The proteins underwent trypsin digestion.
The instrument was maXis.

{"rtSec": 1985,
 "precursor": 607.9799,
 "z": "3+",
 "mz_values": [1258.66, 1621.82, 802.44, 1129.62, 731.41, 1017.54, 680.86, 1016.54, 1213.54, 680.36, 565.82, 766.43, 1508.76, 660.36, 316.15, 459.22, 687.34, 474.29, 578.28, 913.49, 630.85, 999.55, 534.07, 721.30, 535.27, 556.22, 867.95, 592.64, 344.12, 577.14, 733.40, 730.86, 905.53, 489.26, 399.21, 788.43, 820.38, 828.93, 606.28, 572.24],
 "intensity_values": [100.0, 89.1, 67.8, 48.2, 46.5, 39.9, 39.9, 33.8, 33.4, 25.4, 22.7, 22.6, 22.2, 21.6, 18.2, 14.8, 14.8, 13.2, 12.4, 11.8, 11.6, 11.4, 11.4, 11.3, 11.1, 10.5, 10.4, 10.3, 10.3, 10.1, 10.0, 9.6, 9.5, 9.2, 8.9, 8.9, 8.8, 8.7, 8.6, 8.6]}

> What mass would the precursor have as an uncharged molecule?
1820.918 Da, calculated as (m/z − 1.00728) × 3.

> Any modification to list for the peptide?
None.

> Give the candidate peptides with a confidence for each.
SLDFTELDVAAEKIDR
Assignment confidence: 99%

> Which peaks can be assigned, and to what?
1258.66: y11; 1621.82: y14; 802.44: y7; 1129.62: y10; 731.41: y6; 1017.54: y9 isotope; 680.86: y12^2 isotope; 1016.54: y9; 680.36: y12^2; 660.36: y5; 316.15: b3; 867.95: y15^2

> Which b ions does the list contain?
b3.

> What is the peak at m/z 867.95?
Peak at m/z 867.95, assigned y15^2: the last 15 residues (LDFTELDVAAEKIDR), charge 2+.

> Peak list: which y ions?
y5, y6, y7, y9, y10, y11, y12, y14 and y15.

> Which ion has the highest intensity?
m/z: 1258.66 | Ion: y11 | Description: the last 11 residues (ELDVAAEKIDR), charge 1+